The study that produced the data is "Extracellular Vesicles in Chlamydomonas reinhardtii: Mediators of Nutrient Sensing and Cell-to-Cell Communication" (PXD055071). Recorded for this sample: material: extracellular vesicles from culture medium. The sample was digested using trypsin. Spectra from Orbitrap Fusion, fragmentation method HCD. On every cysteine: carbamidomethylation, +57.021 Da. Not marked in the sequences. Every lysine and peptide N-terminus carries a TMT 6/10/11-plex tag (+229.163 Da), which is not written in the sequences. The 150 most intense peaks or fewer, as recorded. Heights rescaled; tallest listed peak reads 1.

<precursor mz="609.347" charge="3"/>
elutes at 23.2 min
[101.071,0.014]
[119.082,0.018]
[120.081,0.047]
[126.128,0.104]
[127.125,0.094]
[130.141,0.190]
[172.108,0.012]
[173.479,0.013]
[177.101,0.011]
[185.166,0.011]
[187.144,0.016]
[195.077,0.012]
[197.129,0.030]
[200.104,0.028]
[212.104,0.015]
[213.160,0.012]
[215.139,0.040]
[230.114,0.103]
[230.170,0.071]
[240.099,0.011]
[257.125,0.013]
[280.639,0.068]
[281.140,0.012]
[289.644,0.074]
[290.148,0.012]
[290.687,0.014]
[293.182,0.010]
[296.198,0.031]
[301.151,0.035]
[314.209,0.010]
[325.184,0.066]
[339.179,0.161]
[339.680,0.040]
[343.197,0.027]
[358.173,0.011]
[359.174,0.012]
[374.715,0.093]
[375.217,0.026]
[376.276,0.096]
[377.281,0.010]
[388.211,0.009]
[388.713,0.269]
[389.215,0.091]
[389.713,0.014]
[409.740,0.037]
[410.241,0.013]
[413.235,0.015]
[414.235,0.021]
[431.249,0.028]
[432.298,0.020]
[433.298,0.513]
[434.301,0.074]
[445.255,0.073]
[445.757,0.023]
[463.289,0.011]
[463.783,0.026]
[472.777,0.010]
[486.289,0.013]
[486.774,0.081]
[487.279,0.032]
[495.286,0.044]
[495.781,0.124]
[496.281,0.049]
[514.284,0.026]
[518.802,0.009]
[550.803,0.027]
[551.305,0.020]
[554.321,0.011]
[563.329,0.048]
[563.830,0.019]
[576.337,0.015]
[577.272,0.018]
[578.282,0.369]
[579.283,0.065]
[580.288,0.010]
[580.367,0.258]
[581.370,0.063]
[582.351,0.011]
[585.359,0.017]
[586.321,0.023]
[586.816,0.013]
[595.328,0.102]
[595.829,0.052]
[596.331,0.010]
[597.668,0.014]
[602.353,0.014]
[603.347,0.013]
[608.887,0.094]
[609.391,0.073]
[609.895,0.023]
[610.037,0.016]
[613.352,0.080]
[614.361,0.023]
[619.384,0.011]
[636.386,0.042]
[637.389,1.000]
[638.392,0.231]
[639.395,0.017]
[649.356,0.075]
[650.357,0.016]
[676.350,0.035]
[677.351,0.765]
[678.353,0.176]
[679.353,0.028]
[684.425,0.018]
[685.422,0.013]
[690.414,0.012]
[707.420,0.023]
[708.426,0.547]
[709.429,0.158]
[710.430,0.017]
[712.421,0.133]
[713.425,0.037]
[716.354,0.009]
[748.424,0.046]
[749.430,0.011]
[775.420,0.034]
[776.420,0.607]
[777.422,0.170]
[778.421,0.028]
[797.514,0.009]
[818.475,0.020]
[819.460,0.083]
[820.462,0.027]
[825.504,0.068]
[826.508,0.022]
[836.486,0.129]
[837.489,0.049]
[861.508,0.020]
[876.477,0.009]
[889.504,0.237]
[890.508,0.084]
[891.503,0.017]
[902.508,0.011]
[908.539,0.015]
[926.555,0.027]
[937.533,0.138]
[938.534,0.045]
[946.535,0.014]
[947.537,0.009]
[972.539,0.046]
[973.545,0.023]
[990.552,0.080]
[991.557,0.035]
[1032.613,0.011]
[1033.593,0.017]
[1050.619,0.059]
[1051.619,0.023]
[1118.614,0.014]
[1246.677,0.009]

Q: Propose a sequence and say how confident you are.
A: GGSM(+15.99)VVLTQAGFGK
Posterior probability: 99%
Other candidates: nothing close

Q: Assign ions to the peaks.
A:
Q immonium 101.071
F immonium 120.081
reporter 126.128
reporter 127.125
reporter 130.141
internal QA-CO 172.108
internal VL-CO 185.166
internal LT-CO 187.144
internal LT-H2O 197.129
internal QA 200.104
internal TQ-H2O 212.104
internal VL 213.160
internal LT 215.139
internal TQ 230.114
intact tag 230.170
internal QAG 257.125
y3^2+ 290.687
internal VLT-H2O 296.198
internal TQA 301.151
internal VLT 314.209
internal LTQ 343.197
internal TQAG 358.173
y1 376.276
y1 M+1 377.281
b3-H2O 413.235
internal LTQA 414.235
b3 431.249
y2 433.298
y2 M+1 434.301
b4-CH4SO 514.284
b4 578.282
b4 M+1 579.283
b4 M+2 580.288
y3 580.367
y3 M+1 581.370
precursor-H2O^3+ 603.347
b5-CH4SO 613.352
b5-CH4SO M+1 614.361
y4 637.389
y4 M+1 638.392
y4 M+2 639.395
a5 649.356
a5 M+1 650.357
b5 677.351
b5 M+1 678.353
b5 M+2 679.353
y5 708.426
y5 M+1 709.429
y5 M+2 710.430
b6-CH4SO 712.421
b6-CH4SO M+1 713.425
a6 748.424
a6 M+1 749.430
b6 776.420
b6 M+1 777.422
b6 M+2 778.421
y6-NH3 819.460
y6-NH3 M+1 820.462
b7-CH4SO 825.504
b7-CH4SO M+1 826.508
y6 836.486
y6 M+1 837.489
a7 861.508
b7 889.504
b7 M+1 890.508
b7 M+2 891.503
b8-CH4SO 926.555
y7 937.533
y7 M+1 938.534
b8-H2O 972.539
b8-H2O M+1 973.545
b8 990.552
b8 M+1 991.557
y8-H2O 1032.613
y8-NH3 1033.593
y8 1050.619
y8 M+1 1051.619
b9 1118.614
b11 1246.677

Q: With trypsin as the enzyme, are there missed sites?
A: No.

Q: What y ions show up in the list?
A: y1, y2, y3, y4, y5, y6, y7 and y8.